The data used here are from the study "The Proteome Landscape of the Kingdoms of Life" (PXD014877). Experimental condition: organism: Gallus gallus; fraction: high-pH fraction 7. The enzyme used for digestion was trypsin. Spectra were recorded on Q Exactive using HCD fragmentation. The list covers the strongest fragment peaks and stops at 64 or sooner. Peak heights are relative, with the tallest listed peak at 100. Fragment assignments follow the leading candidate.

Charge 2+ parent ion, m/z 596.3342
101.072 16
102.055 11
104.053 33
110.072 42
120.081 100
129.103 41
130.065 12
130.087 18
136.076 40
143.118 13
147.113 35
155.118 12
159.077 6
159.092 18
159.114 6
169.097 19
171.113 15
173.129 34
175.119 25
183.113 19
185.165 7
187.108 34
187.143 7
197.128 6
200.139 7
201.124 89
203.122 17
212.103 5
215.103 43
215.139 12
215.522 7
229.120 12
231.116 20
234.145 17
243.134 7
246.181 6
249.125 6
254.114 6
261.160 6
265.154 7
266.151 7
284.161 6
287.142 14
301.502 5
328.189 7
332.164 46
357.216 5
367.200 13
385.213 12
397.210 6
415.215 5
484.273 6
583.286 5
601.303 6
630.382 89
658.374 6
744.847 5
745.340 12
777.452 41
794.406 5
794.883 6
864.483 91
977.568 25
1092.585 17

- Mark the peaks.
  147.113 is y(1), 246.181 is y(2), 630.382 is y(6), 777.452 is y(7), 864.483 is y(8), 977.568 is y(9), 1092.585 is y(10), 215.103 is b(2), 328.189 is b(3), 415.215 is b(4), 129.103 is y(1)-H2O, 130.087 is y(1)-NH3, 397.210 is b(4)-H2O, 187.108 is a(2), 173.129 is internal IS-CO, 183.113 is internal IS-H2O, 201.124 is internal IS, 229.120 is internal DI, 120.081 is imm. F

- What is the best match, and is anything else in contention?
  VDISFPSSIVK
ID confidence: secure, 99%

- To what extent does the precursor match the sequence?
  The calculated m/z is 596.3346, so the error is -0.7 ppm.

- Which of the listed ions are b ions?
  b2, b3 and b4.

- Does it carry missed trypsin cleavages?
  None.

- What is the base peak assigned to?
  m/z 120.081 is imm. F: the immonium ion of phenylalanine.